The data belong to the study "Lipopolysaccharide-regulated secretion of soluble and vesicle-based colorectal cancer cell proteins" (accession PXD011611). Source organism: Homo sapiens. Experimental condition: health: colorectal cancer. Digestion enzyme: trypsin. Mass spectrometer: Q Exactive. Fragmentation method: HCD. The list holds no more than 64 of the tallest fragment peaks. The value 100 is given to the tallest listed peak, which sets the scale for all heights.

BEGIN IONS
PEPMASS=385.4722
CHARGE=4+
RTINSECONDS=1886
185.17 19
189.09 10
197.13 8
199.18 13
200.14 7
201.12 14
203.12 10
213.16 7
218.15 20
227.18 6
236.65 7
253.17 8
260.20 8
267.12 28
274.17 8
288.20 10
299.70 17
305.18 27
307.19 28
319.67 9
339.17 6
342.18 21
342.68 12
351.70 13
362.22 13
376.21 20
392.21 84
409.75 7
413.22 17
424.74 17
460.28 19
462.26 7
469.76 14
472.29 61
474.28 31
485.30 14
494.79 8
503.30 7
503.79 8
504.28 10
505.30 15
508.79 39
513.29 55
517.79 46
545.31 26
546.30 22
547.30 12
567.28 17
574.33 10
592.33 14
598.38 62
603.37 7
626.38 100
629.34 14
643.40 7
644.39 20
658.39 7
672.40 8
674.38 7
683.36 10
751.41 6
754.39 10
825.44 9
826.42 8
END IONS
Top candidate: SEKHRLPVSLSSAK
Posterior probability: 99%
Calculated monoisotopic mass: 1537.8576 Da; Mass error: +1.3 ppm; Bond coverage: 8 of 13; From protein: Fibroblast growth factor 19 (FGF19, O95750); Measured neutral mass: 1537.860 Da
Assignments: 392.21: y4, 517.79: b9++, 508.79: b9-H2O++, 474.28: b8++, 305.18: y3, 218.15: y2, 376.21: b6++, 424.74: b7++, 505.30: y5, 201.12: y2-NH3, 592.33: y6, 189.09: a2, 574.33: b10++, 319.67: b5++, 674.38: y7-NH3, 200.14: y2-H2O, 751.41: b6